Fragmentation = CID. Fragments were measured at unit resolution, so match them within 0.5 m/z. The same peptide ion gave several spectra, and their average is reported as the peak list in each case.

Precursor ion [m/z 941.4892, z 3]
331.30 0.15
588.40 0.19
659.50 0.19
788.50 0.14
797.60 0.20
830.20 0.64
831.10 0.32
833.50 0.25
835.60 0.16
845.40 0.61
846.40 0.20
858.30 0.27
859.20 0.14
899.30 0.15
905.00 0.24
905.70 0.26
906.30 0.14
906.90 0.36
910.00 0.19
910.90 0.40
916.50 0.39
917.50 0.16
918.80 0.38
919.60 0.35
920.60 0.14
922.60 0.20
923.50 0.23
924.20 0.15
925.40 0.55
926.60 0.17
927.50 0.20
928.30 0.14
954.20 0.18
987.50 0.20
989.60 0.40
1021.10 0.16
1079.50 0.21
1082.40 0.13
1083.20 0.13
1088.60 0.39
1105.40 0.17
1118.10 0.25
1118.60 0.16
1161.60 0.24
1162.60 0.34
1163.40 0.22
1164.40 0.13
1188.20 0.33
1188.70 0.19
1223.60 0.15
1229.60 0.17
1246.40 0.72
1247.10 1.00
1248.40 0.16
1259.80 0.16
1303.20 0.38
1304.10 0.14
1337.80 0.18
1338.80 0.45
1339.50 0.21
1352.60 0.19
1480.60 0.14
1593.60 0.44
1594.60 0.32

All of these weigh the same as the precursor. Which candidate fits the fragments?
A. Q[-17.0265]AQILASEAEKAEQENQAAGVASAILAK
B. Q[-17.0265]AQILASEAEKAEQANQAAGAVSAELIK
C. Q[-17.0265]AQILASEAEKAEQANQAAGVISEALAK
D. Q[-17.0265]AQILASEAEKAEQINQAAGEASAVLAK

Q[-17.0265]AQILASEAEKAEQINQAAGEASAVLAK, labeled D. b and y ions matched in the spectrum: 9 for A, 8 for B, 10 for C and 23 for D.

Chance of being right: 99%
Annotation:
331.30	y3+
588.40	y6+
659.50	y7+
788.50	y8+ or b15-H2O++
797.60	b15++
845.40	y9+
846.40	y9+ isotope
916.50	y10+
917.50	y10+ isotope
918.80	b17++
954.20	b18++
987.50	y11+
989.60	b19++
1082.40	b21++
1118.10	b22++
1161.60	b23++
1188.20	b24-H2O++
1223.60	b12+
1229.60	y13+
1247.10	b25++
1303.20	b26++
1338.80	b27++
1352.60	b13+
1480.60	b14+
1593.60	b15+
1594.60	b15+ isotope